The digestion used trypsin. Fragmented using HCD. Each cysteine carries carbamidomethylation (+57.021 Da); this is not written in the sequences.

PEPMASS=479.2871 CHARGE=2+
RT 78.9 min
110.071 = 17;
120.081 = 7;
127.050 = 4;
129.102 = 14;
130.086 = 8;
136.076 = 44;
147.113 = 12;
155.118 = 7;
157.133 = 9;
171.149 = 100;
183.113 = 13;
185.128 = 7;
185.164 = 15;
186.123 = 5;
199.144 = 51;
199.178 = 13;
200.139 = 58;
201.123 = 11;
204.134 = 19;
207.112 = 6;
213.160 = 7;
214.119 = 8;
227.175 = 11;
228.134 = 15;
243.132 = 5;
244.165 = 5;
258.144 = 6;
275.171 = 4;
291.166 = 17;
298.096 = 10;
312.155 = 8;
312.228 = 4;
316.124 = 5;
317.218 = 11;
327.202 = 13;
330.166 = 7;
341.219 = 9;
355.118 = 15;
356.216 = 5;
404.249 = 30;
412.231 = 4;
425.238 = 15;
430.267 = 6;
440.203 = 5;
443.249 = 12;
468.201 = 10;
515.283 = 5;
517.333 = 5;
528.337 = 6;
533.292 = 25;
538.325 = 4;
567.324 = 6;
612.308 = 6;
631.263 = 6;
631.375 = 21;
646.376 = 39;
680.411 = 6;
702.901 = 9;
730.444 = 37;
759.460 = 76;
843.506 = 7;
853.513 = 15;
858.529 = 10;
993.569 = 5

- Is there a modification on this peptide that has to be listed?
  No modification to report.

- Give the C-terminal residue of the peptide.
  That is lysine (K).

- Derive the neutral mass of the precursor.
  (m/z − 1.00728) × 2 = 956.560 Da.

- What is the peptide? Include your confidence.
  1. NLVNLIGSK (prob. 85%)

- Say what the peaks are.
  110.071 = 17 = unknown;
120.081 = 7 = unknown;
127.050 = 4 = unknown;
129.102 = 14 = y1-18;
130.086 = 8 = y1-17;
136.076 = 44 = unknown;
147.113 = 12 = y1;
155.118 = 7 = unknown;
157.133 = 9 = unknown;
171.149 = 100 = unknown;
183.113 = 13 = unknown;
185.128 = 7 = unknown;
185.164 = 15 = unknown;
186.123 = 5 = unknown;
199.144 = 51 = unknown;
199.178 = 13 = unknown;
200.139 = 58 = a2;
201.123 = 11 = unknown;
204.134 = 19 = unknown;
207.112 = 6 = unknown;
213.160 = 7 = unknown;
214.119 = 8 = unknown;
227.175 = 11 = unknown;
228.134 = 15 = b2;
243.132 = 5 = unknown;
244.165 = 5 = unknown;
258.144 = 6 = int. IGS;
275.171 = 4 = unknown;
291.166 = 17 = y3;
298.096 = 10 = unknown;
312.155 = 8 = unknown;
312.228 = 4 = unknown;
316.124 = 5 = unknown;
317.218 = 11 = unknown;
327.202 = 13 = b3;
330.166 = 7 = unknown;
341.219 = 9 = int. NLI;
355.118 = 15 = unknown;
356.216 = 5 = unknown;
404.249 = 30 = y4;
412.231 = 4 = unknown;
425.238 = 15 = unknown;
430.267 = 6 = unknown;
440.203 = 5 = unknown;
443.249 = 12 = unknown;
468.201 = 10 = unknown;
515.283 = 5 = unknown;
517.333 = 5 = y5;
528.337 = 6 = unknown;
533.292 = 25 = unknown;
538.325 = 4 = unknown;
567.324 = 6 = unknown;
612.308 = 6 = unknown;
631.263 = 6 = unknown;
631.375 = 21 = y6;
646.376 = 39 = unknown;
680.411 = 6 = unknown;
702.901 = 9 = unknown;
730.444 = 37 = y7;
759.460 = 76 = unknown;
843.506 = 7 = unknown;
853.513 = 15 = unknown;
858.529 = 10 = unknown;
993.569 = 5 = unknown

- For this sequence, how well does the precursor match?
  Calculation gives m/z 479.2900, hence an error of -6.1 ppm.

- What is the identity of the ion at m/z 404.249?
  The peak at m/z 404.249 belongs to y4, i.e. the last 4 residues (IGSK), charge 1+.

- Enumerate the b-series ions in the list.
  b2 and b3.

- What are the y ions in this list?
  y1, y3, y4, y5, y6 and y7.